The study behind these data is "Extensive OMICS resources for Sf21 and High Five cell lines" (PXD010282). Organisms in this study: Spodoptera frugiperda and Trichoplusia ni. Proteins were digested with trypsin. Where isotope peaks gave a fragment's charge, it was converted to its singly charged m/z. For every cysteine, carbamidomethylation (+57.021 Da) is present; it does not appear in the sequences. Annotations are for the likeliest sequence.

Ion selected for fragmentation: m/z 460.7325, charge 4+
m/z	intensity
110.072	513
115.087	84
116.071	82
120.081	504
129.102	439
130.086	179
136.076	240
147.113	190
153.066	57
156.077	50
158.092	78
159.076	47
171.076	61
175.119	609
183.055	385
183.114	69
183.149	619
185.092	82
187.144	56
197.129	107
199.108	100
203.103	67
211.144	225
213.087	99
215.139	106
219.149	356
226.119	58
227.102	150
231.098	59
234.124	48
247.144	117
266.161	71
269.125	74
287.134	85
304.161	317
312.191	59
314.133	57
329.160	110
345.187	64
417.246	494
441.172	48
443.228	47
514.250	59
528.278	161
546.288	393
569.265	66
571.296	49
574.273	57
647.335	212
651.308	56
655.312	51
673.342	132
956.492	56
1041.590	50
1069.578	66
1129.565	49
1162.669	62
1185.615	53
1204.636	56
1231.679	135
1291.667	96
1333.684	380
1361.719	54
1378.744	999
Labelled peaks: 110.072: imm H; 158.092: y1-NH3; 175.119: y1; 183.149: a2; 211.144: b2; 287.134: y2-NH3; 304.161: y2; 312.191: b3; 314.133: int PES; 417.246: y3; 441.172: int TSDH; 514.250: b5; 528.278: y4-H2O; 546.288: y4; 647.335: y5; 651.308: b6
Sequence: PLTSDHKPESTTEIER - confident, 99%
Molecular formula: C77H126N22O30 | Error: -0.1 ppm | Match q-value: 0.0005 | Residues the ladder does not order: P1-L2, S4-D5, K7-T11